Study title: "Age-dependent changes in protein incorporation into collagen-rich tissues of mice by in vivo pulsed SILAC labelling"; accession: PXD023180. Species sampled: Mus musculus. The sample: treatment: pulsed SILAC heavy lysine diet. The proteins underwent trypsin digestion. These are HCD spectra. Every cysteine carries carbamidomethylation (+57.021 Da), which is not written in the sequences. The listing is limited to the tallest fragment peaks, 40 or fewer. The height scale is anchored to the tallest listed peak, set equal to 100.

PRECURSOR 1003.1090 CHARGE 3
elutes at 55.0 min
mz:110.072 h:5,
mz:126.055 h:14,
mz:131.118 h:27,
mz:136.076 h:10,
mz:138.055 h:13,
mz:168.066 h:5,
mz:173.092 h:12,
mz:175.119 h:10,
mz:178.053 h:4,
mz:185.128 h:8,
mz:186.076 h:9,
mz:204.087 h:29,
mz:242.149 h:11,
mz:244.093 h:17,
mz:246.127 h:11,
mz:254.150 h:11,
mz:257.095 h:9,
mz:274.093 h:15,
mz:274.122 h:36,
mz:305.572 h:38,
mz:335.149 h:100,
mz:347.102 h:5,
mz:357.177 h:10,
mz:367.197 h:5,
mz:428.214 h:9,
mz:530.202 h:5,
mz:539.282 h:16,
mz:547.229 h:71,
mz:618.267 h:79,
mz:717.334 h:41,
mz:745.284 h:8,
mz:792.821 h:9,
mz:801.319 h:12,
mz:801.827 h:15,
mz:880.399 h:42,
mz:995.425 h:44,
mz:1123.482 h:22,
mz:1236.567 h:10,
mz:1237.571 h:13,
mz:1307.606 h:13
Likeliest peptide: LCADEECSHPISMAVALQDYVAPDCR
Probability correct: 0.90
Calculated monoisotopic mass: 3006.2980 Da | Precursor error: +2.4 ppm | Precursor neutral mass: 3006.305 Da
Interpreted peaks: 335.15 -> y2 | 618.27 -> y5 | 547.23 -> y4 | 995.43 -> y8 | 880.40 -> y7 | 717.33 -> y6 | 274.12 -> b2 | 1123.48 -> y9 | 244.09 -> int(QD) | 801.83 -> b14^2+i | 1307.61 -> y11 | 1237.57 -> y10+i | 801.32 -> b14^2 | 246.13 -> a2 | 242.15 -> int(LQ) | 1236.57 -> y10 | 175.12 -> y1 | 357.18 -> int(LQD) | 136.08 -> immonium Y | 428.21 -> int(ALQD) | 185.13 -> int(AL) | 110.07 -> immonium H | 530.20 -> y4-NH3 | 347.10 -> int(CAD)